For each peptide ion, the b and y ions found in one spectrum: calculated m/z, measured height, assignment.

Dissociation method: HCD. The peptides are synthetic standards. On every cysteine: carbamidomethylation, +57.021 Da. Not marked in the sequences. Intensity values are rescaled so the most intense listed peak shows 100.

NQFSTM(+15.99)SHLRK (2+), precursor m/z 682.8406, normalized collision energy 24
147.113/60 y1
243.109/100 b2
303.214/44 y2
390.177/34 b3
416.298/20 y3
477.209/17 b4
561.790/38 y9 2+
609.788/45 b10 2+
640.389/16 y5
787.424/16 y6
975.504/61 y8
1062.467/25 b9
1122.572/72 y9

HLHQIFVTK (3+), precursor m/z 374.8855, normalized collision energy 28
147.113/49 y1
194.608/25 b3 2+
247.652/5 y4 2+
248.160/100 y2
251.150/42 b2
258.638/100 b4 2+
304.194/2 y5 2+
315.180/55 b5 2+
347.229/31 y3
388.209/46 b3
388.714/47 b6 2+
436.753/10 y7 2+
438.248/5 b7 2+
494.297/78 y4
516.268/57 b4
607.381/22 y5
629.352/37 b5
735.440/7 y6
776.420/24 b6
875.489/4 b7

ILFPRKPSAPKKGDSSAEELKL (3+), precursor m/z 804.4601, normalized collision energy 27
227.175/11 b2
260.197/28 y2
588.809/6 y11 2+
618.385/10 b11 2+
682.432/26 b12 2+
701.383/10 y13 2+
768.456/13 b14 2+
955.528/17 b18 2+
1010.615/16 b9
1020.050/61 b19 2+
1048.516/14 y10
1076.592/100 b20 2+
1093.102/8 y20 2+

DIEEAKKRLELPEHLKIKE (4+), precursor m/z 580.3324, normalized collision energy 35
148.060/42 y1
229.118/42 b2
276.155/46 y2
315.713/2 y5 2+
358.161/11 b3
384.242/23 y6 2+
389.239/16 y3
487.203/3 b4
497.290/22 y8 2+
502.300/5 y12 3+
517.334/22 y4
544.998/5 y13 3+
553.832/7 y9 2+
563.637/8 b14 3+
587.696/7 y14 3+
606.833/6 b10 2+
611.375/28 y15 3+
630.419/20 y5
644.030/4 b16 3+
654.390/42 y16 3+
663.375/16 b11 2+
681.725/5 b17 3+
697.404/100 y17 3+
711.901/3 b12 2+
724.423/7 b18 3+
735.098/4 y18 3+
767.477/10 y6
776.422/30 b13 2+
816.993/9 y13 2+
844.952/9 b14 2+
881.041/6 y14 2+
901.494/7 b15 2+
916.559/9 y15 2+
993.573/11 y8

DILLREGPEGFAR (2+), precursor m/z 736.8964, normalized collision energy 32
175.119/20 y1
229.118/14 b2
246.156/1 y2
342.202/14 b3
450.246/23 y4
455.286/1 b4
509.757/4 y9 2+
540.788/1 b10 2+
566.299/1 y10 2+
611.388/7 b5
614.322/3 b11 2+
622.841/5 y11 2+
676.341/7 y6
679.383/100 y12 2+
733.363/25 y7
740.430/8 b6
797.452/4 b7
862.405/17 y8
894.504/1 b8
1023.547/17 b9
1080.568/6 b10
1227.637/10 b11
1298.674/7 b12

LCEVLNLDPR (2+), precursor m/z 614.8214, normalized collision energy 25
175.119/2 y1
272.172/100 y2
274.122/36 b2
364.208/1 y6 2+
387.199/8 y3
403.165/24 b3
413.743/1 y7 2+
478.264/1 y8 2+
500.283/5 y4
502.233/18 b4
558.279/10 y9 2+
614.326/21 y5
615.317/20 b5
727.410/25 y6
729.360/3 b6
826.478/14 y7
842.444/3 b7
955.521/30 y8
957.471/7 b8
1054.524/1 b9
1115.551/2 y9

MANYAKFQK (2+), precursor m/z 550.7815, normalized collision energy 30
147.113/100 y1
203.085/61 b2
317.128/70 b3
422.240/38 y3
449.743/66 y7 2+
480.191/9 b4
485.261/71 y8 2+
621.372/94 y5
784.435/77 y6
898.478/93 y7
969.515/69 y8

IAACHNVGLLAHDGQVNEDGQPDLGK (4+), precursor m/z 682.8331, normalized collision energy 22
147.113/2 y1
185.128/8 b2
204.134/13 y2
256.166/1 b3
265.153/18 y5 2+
317.218/7 y3
329.182/2 y6 2+
334.153/1 b6 2+
357.693/3 y7 2+
383.687/3 b7 2+
412.198/2 b8 2+
415.206/2 y8 2+
432.245/2 y4
468.740/5 b9 2+
479.727/5 y9 2+
519.925/11 b15 3+
525.282/5 b10 2+
529.298/100 y5
536.749/9 y10 2+
552.947/4 b16 3+
560.800/1 b11 2+
586.283/3 y11 2+
590.962/16 b17 3+
598.287/1 y17 3+
629.330/3 b12 2+
633.976/23 b18 3+
657.357/5 y6
667.298/7 b6
672.318/9 b19 3+
678.823/31 y13 2+
686.843/2 b13 2+
691.325/9 b20 3+
714.378/34 y7
734.012/4 b21 3+
766.362/4 b22 3+
766.366/4 b7
771.712/1 y22 3+
779.383/79 b15 2+
804.705/1 b23 3+
823.388/3 b8
828.917/72 b16 2+
829.405/93 y8
840.385/2 y16 2+
848.735/7 y24 3+
861.407/1 b25 3+
872.414/5 y25 3+
885.939/32 b17 2+
896.927/2 y17 2+
936.472/3 b9
950.460/12 b18 2+
958.448/14 y9
981.979/1 y19 2+
1007.974/6 b19 2+
1036.484/5 b20 2+
1072.491/6 y10
1100.514/8 b21 2+
1206.553/1 b23 2+

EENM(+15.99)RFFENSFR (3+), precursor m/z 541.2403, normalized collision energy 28
175.119/31 y1
259.092/7 b2
322.187/18 y2
409.219/32 y3
523.262/100 y4
551.775/34 y8 2+
625.293/23 y9 2+
652.305/88 y5
682.314/78 y10 2+
746.836/23 y11 2+
799.373/43 y6

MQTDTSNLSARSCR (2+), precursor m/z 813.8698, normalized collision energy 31
175.119/8 y1
260.106/14 b2
335.150/2 y2
361.154/3 b3
422.182/4 y3
425.222/1 y7 2+
476.181/2 b4
482.243/1 y8 2+
525.759/3 y9 2+
576.283/100 y10 2+
577.229/1 b5
633.796/5 y11 2+
649.320/1 y5
684.320/7 y12 2+
736.352/2 y6
748.350/3 y13 2+
778.304/1 b7
849.436/1 y7
891.388/1 b8
1050.511/1 y9
1151.559/1 y10
1205.558/2 b11
1266.586/1 y11
1367.633/2 y12
1452.621/4 b13

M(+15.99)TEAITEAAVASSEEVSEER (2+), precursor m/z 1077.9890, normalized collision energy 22
175.119/3 y1
249.090/7 b2
304.162/7 y2
378.133/8 b3
433.204/7 y3
449.170/19 b4
520.236/27 y4
562.254/28 b5
619.305/8 y5
663.302/8 b6
748.347/9 y6
792.344/12 b7
863.382/21 b8
877.390/10 y7
934.419/37 b9
964.422/26 y8
1033.487/45 b10
1051.454/66 y9
1104.524/32 b11
1122.491/100 y10
1191.556/9 b12
1221.559/50 y11
1292.596/43 y12
1363.634/27 y13
1492.676/14 y14
1536.673/3 b15
1593.724/48 y15
1635.742/10 b16
1706.808/11 y16
1722.774/3 b17
1777.845/6 y17

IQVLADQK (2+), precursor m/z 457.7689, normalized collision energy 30
147.113/9 y1
242.150/73 b2
275.171/26 y2
287.663/4 y5 2+
341.218/15 b3
390.198/19 y3
401.227/2 y7 2+
454.302/1 b4
461.235/35 y4
574.320/42 y5
673.388/100 y6
801.446/13 y7

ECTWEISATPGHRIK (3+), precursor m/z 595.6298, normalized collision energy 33
147.113/17 y1
260.197/9 y2
277.182/2 y4 2+
290.081/12 b2
354.219/34 y6 2+
391.128/3 b3
404.743/10 y7 2+
416.298/4 y3
440.262/4 y8 2+
483.778/26 y9 2+
540.320/31 y10 2+
553.357/4 y4
604.841/36 y11 2+
610.378/12 y5
697.881/22 y12 2+
706.250/4 b5
707.431/100 y6
748.404/20 y13 2+
808.479/20 y7
828.420/2 y14 2+
879.516/12 y8
966.548/32 y9
1079.632/12 y10
1208.675/7 y11

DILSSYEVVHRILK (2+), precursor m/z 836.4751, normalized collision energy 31
147.113/11 y1
229.118/100 b2
260.197/13 y2
342.202/44 b3
373.281/9 y3
429.234/16 b4
516.266/2 b5
529.382/33 y4
578.846/11 y9 2+
622.362/15 y10 2+
650.338/27 b11 2+
665.878/38 y11 2+
679.330/6 b6
706.880/32 b12 2+
722.420/53 y12 2+
763.422/29 b13 2+
765.509/44 y6
778.962/16 y13 2+
808.372/13 b7
864.578/41 y7
907.441/8 b8
993.620/42 y8
1006.509/2 b9
1143.568/7 b10
1156.684/36 y9
1243.716/34 y10
1299.669/8 b11
1330.748/61 y11
1412.753/5 b12
1443.832/16 y12
1525.837/2 b13